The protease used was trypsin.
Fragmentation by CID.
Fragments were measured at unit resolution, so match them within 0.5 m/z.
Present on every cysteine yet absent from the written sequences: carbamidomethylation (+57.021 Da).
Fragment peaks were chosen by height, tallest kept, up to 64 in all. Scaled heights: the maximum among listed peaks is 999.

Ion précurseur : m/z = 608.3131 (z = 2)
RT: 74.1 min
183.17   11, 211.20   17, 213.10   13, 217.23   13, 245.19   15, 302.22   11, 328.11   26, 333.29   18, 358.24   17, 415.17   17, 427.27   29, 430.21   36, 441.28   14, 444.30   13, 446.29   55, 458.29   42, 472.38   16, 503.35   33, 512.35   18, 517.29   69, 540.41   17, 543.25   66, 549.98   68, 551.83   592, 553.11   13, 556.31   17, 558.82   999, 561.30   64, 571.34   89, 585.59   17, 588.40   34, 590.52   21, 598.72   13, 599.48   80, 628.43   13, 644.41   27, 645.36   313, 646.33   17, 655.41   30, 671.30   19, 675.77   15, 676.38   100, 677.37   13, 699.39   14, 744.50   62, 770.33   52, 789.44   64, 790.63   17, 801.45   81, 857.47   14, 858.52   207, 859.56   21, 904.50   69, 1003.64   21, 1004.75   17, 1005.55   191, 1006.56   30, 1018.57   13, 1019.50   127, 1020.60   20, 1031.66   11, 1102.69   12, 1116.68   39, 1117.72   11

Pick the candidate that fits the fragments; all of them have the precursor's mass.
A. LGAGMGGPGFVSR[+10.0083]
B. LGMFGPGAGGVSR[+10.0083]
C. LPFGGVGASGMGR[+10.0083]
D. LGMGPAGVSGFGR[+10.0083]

Chosen: C (LPFGGVGASGMGR[+10.0083]). b and y ions with a match: 4 for A, 5 for B, 19 for C and 7 for D.

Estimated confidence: 99%
What each peak is: y4 430.21 | y11(2+) 503.35 | y5 517.29 | y12(2+) 551.83 | b6 571.34 | y6 588.40 | precursor-18(2+) 599.48 | y7 645.36 | y7+i 646.33 | y8 744.50 | y9 801.45 | y10 858.52 | y10+i 859.56 | a12 1003.64 | y11 1005.55 | y11+i 1006.56